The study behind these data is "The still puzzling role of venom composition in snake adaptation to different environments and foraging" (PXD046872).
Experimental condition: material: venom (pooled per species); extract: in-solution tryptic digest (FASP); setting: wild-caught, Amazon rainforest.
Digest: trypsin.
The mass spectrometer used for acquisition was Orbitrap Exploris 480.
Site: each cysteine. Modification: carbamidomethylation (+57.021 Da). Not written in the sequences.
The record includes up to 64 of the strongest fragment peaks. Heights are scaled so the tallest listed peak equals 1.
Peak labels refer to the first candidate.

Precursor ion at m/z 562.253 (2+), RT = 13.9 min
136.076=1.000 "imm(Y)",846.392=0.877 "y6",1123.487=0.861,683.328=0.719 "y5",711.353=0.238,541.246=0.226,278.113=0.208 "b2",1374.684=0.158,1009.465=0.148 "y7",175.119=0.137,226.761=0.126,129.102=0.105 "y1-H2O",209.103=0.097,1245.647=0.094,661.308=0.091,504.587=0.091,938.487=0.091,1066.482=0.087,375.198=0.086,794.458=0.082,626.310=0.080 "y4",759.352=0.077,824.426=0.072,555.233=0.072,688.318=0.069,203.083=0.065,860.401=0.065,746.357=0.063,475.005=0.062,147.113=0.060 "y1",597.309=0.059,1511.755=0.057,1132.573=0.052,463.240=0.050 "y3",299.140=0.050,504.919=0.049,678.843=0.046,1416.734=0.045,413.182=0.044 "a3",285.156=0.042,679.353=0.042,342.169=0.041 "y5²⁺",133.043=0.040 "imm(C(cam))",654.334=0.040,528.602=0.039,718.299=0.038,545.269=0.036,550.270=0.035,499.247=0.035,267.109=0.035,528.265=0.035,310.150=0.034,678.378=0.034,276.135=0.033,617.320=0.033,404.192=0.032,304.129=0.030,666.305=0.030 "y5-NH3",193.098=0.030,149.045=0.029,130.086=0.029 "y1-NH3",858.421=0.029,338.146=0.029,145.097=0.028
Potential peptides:
  NYYGYCRK - near certain
Modified residues: only the fixed ones
Cleavages seen: 6 of 7
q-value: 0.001
Cleavage: one end was not made by the enzyme